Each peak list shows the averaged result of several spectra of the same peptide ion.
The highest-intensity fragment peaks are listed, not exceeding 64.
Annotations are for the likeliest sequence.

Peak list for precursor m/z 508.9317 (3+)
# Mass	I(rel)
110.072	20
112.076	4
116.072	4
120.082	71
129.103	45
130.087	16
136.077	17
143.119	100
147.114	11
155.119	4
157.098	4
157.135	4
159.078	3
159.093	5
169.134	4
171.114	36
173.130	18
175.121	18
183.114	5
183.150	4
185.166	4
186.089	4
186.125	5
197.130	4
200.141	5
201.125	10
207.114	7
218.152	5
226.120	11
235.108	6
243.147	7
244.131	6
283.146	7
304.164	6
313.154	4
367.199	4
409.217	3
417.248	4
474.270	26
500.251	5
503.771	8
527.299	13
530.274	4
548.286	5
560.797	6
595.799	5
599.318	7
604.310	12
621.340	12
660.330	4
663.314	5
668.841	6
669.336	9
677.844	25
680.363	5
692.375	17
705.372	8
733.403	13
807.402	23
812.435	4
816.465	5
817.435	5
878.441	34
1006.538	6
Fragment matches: 175.121 y1 | 304.164 y2 | 417.248 y3 | 474.270 y4 | 621.340 y5 | 692.375 y6 | 807.402 y7 | 878.441 y8 | 1006.538 y9 | 503.771 y9^2+ | 560.797 y10^2+ | 604.310 y11^2+ | 677.844 y12^2+ | 171.114 b2 | 595.799 y11-NH3^2+ | 668.841 y12-H2O^2+ | 669.336 y12-NH3^2+ | 143.119 a2 | 200.141 internal KA | 207.114 internal FS-CO | 235.108 internal FS | 243.147 internal NK | 120.082 Imm-F
Suggested sequence: AVFSNKADAFGLER
Chance of being right: 99%
Also possible: none
PTMs: none
Monoisotopic mass: 1523.7732 Da
Matched intensity: 58%
Backbone bonds with an ion: 12 of 13
Residues the ladder does not order: A1-V2

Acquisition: The material is from Escherichia coli. Dissociation method: HCD.